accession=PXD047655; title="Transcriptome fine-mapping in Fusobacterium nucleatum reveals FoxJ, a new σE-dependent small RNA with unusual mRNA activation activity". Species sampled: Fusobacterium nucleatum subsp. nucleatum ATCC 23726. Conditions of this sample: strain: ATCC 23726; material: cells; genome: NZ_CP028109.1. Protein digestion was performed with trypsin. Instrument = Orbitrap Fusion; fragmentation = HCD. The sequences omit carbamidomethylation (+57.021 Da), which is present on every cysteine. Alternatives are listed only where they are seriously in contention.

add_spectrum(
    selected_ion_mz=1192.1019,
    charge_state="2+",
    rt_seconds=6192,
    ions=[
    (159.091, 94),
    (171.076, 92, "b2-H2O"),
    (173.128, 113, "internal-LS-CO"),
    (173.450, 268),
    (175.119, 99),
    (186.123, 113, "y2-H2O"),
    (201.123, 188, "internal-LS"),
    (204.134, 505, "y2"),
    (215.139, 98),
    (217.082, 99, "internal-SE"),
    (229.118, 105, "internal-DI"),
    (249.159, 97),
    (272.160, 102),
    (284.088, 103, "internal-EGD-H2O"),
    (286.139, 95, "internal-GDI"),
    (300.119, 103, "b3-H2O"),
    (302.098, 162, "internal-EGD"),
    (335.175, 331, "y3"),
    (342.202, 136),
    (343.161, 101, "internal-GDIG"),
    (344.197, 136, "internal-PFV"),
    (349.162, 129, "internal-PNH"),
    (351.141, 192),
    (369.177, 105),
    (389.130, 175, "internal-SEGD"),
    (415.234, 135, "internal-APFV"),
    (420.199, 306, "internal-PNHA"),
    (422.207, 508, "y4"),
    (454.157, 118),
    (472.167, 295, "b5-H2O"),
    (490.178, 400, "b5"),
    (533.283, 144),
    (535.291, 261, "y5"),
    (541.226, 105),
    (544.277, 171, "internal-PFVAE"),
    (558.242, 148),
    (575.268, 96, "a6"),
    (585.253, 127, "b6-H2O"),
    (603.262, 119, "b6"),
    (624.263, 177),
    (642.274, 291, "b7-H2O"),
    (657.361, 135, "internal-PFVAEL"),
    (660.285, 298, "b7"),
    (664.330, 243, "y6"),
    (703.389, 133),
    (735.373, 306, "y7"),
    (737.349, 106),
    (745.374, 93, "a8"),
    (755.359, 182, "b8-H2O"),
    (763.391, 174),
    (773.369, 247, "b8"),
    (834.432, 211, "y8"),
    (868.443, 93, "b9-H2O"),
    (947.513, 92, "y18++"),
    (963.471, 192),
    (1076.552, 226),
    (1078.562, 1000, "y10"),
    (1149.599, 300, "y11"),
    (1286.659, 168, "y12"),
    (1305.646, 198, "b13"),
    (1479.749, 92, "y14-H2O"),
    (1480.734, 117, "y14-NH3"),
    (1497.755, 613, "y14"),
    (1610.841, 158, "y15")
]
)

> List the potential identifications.
TSEGDIGILPNHAPFVAELSMGK
Conf.: 0.99

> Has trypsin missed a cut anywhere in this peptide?
Count: 0.

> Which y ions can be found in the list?
y2, y3, y4, y5, y6, y7, y8, y10, y11, y12, y14, y15 and y18.

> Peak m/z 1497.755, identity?
That peak, m/z 1497.755, is y14: the last 14 residues (PNHAPFVAELSMGK), charge 1+.